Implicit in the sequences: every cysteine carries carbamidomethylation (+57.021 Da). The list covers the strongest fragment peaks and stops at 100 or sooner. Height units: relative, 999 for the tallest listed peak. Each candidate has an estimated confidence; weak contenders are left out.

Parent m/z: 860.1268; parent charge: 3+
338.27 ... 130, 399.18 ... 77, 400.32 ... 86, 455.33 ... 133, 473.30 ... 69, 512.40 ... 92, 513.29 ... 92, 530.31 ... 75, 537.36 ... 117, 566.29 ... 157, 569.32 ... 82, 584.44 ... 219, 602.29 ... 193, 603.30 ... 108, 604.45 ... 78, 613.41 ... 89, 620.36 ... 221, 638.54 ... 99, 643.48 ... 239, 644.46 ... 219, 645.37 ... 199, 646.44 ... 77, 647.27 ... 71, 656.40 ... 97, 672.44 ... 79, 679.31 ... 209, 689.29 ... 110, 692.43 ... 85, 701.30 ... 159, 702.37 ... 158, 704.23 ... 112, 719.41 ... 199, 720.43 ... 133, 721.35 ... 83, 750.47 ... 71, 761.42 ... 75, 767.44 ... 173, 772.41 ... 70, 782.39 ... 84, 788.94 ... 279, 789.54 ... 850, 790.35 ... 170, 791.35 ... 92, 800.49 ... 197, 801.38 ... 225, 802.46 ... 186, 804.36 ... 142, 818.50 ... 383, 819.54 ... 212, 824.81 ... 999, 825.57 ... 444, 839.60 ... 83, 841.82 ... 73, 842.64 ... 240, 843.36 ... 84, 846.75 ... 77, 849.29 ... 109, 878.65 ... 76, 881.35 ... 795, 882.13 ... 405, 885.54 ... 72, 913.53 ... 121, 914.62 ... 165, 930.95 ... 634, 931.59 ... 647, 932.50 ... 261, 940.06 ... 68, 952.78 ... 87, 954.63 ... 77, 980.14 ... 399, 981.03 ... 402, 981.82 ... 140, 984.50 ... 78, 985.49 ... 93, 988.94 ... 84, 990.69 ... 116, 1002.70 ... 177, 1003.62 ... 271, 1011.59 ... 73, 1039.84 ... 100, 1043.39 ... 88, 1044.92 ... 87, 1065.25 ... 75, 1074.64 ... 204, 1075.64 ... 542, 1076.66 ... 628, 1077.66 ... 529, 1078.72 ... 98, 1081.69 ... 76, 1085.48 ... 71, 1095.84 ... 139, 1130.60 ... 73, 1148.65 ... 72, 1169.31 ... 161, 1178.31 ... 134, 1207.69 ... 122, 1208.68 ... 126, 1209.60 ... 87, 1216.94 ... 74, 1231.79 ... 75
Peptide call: EIFTEVVIAPGYEDGALEILSGKK 0.90
Mods: none | Formula: C118H188N26O38 | Calculated mass: 2577.3578 Da | Mass error: +0.3 ppm | Bond coverage: 9 of 23 | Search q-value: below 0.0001 | Neutral mass: 2577.359 Da | Order not fixed by the main ion series: E1-T4, P10-E13, G15-A16, L17-K24
Fragment annotation: 824.81 (y(16)++); 881.35 (y(17)++); 931.59 (b(8)); 930.95 (y(18)++); 980.14 (y(19)++); 818.50 (b(7)); 788.94 (y(15)++); 932.50 (b(8) isotope); 620.36 (b(5)); 819.54 (b(7) isotope); 719.41 (b(6)); 800.49 (b(7)-H2O); 602.29 (b(5)-H2O); 1002.70 (b(9)); 913.53 (b(8)-H2O); 1044.92 (y(20)++); 782.39 (b(14)++); 984.50 (b(9)-H2O); 846.75 (b(16)++); 1081.69 (b(10)-H2O); 1130.60 (y(11)); 473.30 (b(4)-H2O)

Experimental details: Derived from Cutibacterium granulosum DSM 20700. Digestion was done with trypsin. Fragmentation by CID; spectra measured on Orbitrap Fusion Lumos. MS2 resolution: low (0.5 m/z tolerance).